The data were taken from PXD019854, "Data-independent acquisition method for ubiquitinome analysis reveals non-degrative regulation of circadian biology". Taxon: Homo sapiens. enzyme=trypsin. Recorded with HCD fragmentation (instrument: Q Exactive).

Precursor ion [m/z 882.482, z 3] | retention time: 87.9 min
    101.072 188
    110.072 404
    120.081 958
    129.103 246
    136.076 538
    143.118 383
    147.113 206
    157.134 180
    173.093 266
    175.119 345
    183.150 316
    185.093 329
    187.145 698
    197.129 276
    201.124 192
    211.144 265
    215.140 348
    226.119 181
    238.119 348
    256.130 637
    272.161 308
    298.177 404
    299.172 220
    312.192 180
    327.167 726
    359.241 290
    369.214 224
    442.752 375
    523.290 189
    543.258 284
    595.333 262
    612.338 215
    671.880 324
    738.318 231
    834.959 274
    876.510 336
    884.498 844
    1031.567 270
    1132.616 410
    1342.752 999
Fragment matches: y1 +R at 175.119, y3 +IA at 359.241, y7 at 884.498, y7^2 at 442.752, y8 +F at 1031.567, y9 +T at 1132.616, y11 +PI at 1342.752, y11^2 at 671.880, y15^2 at 834.959, b2 +LT at 215.140, b2-H2O at 197.129, b3-H2O at 298.177, b4-H2O at 369.214, b7-H2O at 612.338, a2 at 187.145, int. TA at 173.093, int. PI-CO at 183.150, int. PS at 185.093, int. LS at 201.124, int. PI at 211.144, int. PSA-H2O at 238.119, int. PSA at 256.130, int. ALS at 272.161, int. PIT at 312.192, int. PSAA at 327.167, imm. F at 120.081
ID: LTTATAALSFPSAAPITFPK(gg)ADIAR
Probability correct: 90%
Formula: C120H193N31O36 | Monoisotopic mass: 2644.4225 Da | Share of listed intensity explained: 74% | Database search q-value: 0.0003 | Species: Homo sapiens | Neutral mass: 2644.424 Da | Order not fixed by the main ion series: L1-T2, T3-F10, P11-A14, P15-I16, P19-D22, I23-A24